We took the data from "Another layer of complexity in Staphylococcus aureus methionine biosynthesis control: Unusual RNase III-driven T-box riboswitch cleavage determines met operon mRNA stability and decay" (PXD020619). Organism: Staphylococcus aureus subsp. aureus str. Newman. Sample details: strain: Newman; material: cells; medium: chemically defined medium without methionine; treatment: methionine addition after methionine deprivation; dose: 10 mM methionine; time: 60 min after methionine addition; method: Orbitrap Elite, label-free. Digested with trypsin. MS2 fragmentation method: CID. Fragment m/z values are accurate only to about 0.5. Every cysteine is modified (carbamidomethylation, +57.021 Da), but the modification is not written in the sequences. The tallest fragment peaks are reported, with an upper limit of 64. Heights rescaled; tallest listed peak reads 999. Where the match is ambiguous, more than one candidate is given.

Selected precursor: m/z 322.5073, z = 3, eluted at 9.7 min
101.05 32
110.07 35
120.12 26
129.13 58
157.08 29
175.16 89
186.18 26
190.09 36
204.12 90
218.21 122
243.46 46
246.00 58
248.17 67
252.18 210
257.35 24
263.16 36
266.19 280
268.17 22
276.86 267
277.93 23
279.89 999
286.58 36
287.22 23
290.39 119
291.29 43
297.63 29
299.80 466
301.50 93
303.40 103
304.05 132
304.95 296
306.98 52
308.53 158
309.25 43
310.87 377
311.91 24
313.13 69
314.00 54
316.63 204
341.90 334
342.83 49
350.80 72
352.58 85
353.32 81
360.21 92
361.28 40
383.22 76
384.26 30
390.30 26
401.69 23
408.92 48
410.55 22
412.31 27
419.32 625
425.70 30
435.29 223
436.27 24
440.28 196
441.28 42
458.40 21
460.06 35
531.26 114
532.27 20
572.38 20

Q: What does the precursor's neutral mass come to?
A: M = (m/z − 1.00728) × 3 = 964.500 Da.

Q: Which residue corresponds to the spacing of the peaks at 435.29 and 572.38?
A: The spacing comes out at 137.09. That corresponds to histidine (H), residue mass 137.06.

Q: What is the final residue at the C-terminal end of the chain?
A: R, that is, arginine.

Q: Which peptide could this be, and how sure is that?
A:
1) GAHQHIFR, 0.95

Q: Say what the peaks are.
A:
279.89 → y6^3
419.32 → y6^2
266.19 → b3 or b5^2
435.29 → y3
316.63 → precursor-H2O^3
218.21 → y3^2
531.26 → b5
175.16 → y1
129.13 → b2
110.07 → Imm-H
101.05 → a2
120.12 → Imm-F
436.27 → y3 isotope
572.38 → y4
532.27 → b5 isotope